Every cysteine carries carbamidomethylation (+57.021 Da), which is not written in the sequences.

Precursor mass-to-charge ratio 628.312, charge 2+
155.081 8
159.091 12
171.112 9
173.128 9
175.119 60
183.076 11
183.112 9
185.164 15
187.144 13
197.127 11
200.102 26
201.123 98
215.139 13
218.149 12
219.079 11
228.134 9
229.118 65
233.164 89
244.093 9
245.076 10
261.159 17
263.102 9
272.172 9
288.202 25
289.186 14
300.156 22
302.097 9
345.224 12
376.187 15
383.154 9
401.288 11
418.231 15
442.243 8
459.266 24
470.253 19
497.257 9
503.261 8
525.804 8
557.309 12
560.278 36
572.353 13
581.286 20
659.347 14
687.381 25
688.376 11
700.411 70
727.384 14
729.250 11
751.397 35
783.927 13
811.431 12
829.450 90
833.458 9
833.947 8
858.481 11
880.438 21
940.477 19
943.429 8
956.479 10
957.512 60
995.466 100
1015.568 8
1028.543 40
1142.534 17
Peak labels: 201.123 [y2-NH3], 218.149 [y2], 233.164 [a2], 261.159 [b2], 289.186 [y3], 300.156 [int EGL], 302.097 [int DEG], 376.187 [b3], 418.231 [y4], 581.286 [y5], 751.397 [y7], 880.438 [y8], 995.466 [y9], 1142.534 [y10]
Best match: LFDEGLYEAAK
Confidence in the match: 0.99
PTMs: none
Monoisotopic mass: 1254.6132 Da
Explained intensity: 34%
Neutral mass: 1254.609 Da
Order not fixed by the main ion series: G5-L6, A10-K11

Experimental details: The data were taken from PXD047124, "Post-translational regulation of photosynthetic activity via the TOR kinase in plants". The sample was obtained from Nicotiana benthamiana. Conditions of this sample: material: leaf; treatment: biotin labelling; time: 2 h; extract: streptavidin enrichment of biotinylated proteins. Protein digestion was performed with trypsin. Spectra from Q Exactive, fragmentation method HCD.